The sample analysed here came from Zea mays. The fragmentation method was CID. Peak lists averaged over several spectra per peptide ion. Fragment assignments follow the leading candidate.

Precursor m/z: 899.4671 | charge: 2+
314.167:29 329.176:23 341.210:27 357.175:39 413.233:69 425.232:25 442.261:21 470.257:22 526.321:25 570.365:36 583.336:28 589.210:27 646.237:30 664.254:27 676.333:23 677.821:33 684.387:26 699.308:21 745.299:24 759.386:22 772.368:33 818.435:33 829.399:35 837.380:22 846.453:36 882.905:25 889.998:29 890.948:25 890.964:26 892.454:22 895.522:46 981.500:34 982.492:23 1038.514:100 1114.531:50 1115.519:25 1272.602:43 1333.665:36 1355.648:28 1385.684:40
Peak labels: 314.17 -> b3, 329.18 -> LGTG internal, 413.23 -> b4, 526.32 -> b5, 583.34 -> b6, 684.39 -> b7, 829.40 -> y6, 890.95 -> prec-17(2+), 1114.53 -> y9, 1115.52 -> y9 13C, 1272.60 -> y11, 1385.68 -> y12
Putative peptide: IAEVLGTGDLYNYLEK (90%)
Calculated monoisotopic mass: 1796.9196 Da
Cleavages seen: 6 of 15
Stretches of unproven order: I1-E3, G8-L10, Y11-K16